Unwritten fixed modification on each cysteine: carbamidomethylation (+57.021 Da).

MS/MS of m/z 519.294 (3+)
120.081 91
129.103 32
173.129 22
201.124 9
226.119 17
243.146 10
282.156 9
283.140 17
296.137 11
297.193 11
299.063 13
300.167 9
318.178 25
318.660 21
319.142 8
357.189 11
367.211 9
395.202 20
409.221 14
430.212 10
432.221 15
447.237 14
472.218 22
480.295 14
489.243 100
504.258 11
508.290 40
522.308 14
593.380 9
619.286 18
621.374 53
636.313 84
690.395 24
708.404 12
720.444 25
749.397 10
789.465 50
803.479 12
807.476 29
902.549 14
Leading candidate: VTGHILVSLFGNKGN
Reliability: confident
Other contenders: none found
PTMs: none | Formula: C70H114N20O20 | Monoisotopic mass: 1554.8518 Da | From protein: Pancreatic triacylglycerol lipase (PNLIP, P16233) | Protein's organism: Homo sapiens
Peak labels: y3 = 318.178; y4 = 432.221; y5 = 489.243; y6 = 636.313; y6++ = 318.660; y7 = 749.397; b2 = 201.124; b4 = 395.202; b5 = 508.290; b6 = 621.374; b7 = 720.444; b8 = 807.476; y3-H2O = 300.167; y5-NH3 = 472.218; y6-NH3 = 619.286; b8-H2O = 789.465; b9-H2O = 902.549; a2 = 173.129; a4 = 367.211; a5 = 480.295; a6 = 593.380; int NK = 243.146; int TGH = 296.137; int FGN = 319.142; int GNKG = 357.189; int TGHI = 409.221; int FGNK = 447.237; immonium F = 120.081

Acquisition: Sample source (organism): Homo sapiens. Dissociation method: HCD.